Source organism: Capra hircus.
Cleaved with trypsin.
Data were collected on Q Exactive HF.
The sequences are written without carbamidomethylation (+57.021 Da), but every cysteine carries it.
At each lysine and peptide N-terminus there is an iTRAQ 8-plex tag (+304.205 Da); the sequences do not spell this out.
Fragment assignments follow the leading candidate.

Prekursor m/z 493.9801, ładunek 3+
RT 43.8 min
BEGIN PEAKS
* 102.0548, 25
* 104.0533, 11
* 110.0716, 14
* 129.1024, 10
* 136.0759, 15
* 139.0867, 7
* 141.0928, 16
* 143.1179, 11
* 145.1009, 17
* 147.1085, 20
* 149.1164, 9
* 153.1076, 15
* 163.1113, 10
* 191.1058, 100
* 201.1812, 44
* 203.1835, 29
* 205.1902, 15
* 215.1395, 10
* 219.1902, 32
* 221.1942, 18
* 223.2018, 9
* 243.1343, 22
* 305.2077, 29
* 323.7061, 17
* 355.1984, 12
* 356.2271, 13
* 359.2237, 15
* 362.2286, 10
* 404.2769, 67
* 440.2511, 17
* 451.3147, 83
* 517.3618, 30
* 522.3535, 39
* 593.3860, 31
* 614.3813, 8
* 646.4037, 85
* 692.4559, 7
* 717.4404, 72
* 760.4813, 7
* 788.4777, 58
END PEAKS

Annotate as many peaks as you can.
451.3147 y1 | 522.3535 y2 | 593.3860 y3 | 692.4559 y4 | 404.2769 b1 | 517.3618 b2 | 646.4037 b3 | 717.4404 b4 | 788.4777 b5 | 760.4813 a5 | 215.1395 LE-28 internal | 243.1343 LE internal | 102.0548 immonium E

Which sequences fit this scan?
1) VLEAAVAAK: 99%

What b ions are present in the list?
b1, b2, b3, b4 and b5.

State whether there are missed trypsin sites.
Missed sites: 0.